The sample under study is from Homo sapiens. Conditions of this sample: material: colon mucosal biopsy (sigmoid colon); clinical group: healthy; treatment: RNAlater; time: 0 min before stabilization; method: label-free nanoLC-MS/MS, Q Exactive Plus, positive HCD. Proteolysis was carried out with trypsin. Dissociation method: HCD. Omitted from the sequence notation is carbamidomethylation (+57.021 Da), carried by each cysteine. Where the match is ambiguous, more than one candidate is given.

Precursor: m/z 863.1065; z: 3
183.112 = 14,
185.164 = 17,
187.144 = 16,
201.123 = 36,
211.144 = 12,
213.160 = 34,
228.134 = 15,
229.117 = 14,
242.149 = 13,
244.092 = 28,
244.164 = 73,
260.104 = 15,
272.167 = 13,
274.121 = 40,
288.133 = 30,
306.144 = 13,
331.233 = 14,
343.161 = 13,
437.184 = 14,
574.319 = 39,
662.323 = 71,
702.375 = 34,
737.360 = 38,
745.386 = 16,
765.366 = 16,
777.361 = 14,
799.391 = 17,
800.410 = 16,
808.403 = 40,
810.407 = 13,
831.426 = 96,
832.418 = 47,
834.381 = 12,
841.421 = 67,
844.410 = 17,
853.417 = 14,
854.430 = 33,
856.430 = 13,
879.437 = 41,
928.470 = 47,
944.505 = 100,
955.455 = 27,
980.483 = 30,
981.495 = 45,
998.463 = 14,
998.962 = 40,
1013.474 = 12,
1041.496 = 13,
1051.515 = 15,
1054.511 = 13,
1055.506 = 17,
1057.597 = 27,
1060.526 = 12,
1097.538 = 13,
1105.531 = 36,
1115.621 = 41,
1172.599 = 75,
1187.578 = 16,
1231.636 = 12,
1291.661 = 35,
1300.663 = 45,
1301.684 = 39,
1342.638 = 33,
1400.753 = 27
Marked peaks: 331.233 = y3 +ALK | 574.319 = y5 +NE | 702.375 = y6 +Q | 831.426 = y7 +E | 944.505 = y8 +L | 1057.597 = y9 +I | 1172.599 = y10 +D | 1300.663 = y11 +Q | 800.410 = b7 | 928.470 = b8 +Q | 1187.578 = b10 +MQ | 765.366 = b13 2+ +VQD | 1041.496 = b9-H2O | 1055.506 = b18-NH3 2+ | 343.161 = internal-VQD
Peptide candidates:
* VNKEESLQMQVQDILEQNEALK via the M+1 peak (0.90)
Share of listed intensity explained: 30%; From protein: Kinectin (KTN1, Q86UP2); Location: 561-582; Taxon: Homo sapiens; Observed mass: 2586.298 Da (M+1 peak)